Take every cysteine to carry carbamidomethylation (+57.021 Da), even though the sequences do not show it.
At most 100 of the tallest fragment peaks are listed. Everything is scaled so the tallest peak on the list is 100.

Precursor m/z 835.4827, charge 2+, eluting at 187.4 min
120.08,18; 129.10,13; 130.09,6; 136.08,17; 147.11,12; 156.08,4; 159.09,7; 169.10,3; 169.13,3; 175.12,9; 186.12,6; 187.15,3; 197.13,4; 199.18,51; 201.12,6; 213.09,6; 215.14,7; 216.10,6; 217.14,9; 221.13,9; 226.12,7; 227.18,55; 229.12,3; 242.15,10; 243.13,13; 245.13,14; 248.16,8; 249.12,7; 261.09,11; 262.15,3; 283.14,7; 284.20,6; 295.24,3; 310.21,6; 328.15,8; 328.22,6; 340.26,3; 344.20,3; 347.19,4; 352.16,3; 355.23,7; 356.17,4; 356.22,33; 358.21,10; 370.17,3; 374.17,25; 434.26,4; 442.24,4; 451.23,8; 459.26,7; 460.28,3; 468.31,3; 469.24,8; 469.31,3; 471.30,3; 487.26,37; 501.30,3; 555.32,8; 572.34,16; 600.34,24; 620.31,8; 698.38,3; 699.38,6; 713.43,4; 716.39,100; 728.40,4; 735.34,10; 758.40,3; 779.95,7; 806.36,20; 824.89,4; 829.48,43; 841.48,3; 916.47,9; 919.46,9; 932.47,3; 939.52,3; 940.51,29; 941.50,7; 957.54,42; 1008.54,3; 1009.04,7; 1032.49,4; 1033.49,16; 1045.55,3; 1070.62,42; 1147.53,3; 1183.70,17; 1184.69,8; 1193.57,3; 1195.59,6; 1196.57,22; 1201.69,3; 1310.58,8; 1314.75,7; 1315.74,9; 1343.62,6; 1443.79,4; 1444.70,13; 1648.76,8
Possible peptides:
* LLEMLIQLPANSVTK | secure, 99%
Modifications: none | Formula: C75H132N18O22S | Monoisotopic mass: 1668.9484 Da | Mass error: +1.4 ppm | Share of listed intensity explained: 65% | Cleavages seen: 10 of 14 | Protein match: GPI-anchor transamidase component PIGT (PIGT, Q969N2) | Taxon: Homo sapiens | Order taken from the database: P9-N11, S12-V13
Peak annotations: 716.39 is y7, 227.18 is b2, 199.18 is a2, 829.48 is y8, 957.54 is y9, 1070.62 is y10, 487.26 is b4, 356.22 is b3, 940.51 is y9-NH3, 374.17 is LEM internal, 600.34 is b5, 1183.70 is y11, 572.34 is a5, 245.13 is ML internal, 243.13 is LE internal, 129.10 is y1-H2O, 147.11 is y1, 261.09 is EM internal, 358.21 is MLI internal, 242.15 is IQ internal, 217.14 is ML-CO internal, 1315.74 is y12 isotope, 248.16 is y2, 469.24 is b4-H2O, 1314.75 is y12, 215.14 is LE-CO internal, 283.14 is PAN internal, 459.26 is a4, 355.23 is LIQ internal, 328.22 is a3, 201.12 is VT internal, 130.09 is y1-NH3, 356.17 is LEM-H2O internal, 713.43 is b6, 1443.79 is y13, 434.26 is y4, 370.17 is PANS internal, 841.48 is b7, 169.10 is PA internal, 939.52 is y9-H2O, 698.38 is y7-H2O, 468.31 is LIQL internal
Probable second peptide in the scan: LLTFYNLADCIAEK [z=2] - 347.19 is y3, 460.28 is y4, 620.31 is y5, 735.34 is y6, 919.46 is y8, 1033.49 is y9

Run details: The sample material stems from Homo sapiens. Experimental condition: strain: OVISE; material: cultured cells; genotype: ARID1A mutant with tet-inducible wild-type ARID1A; treatment: vehicle (DMSO); time: 96 h; medium: RPMI 1640 with 10% fetal calf serum. Fragmentation: HCD.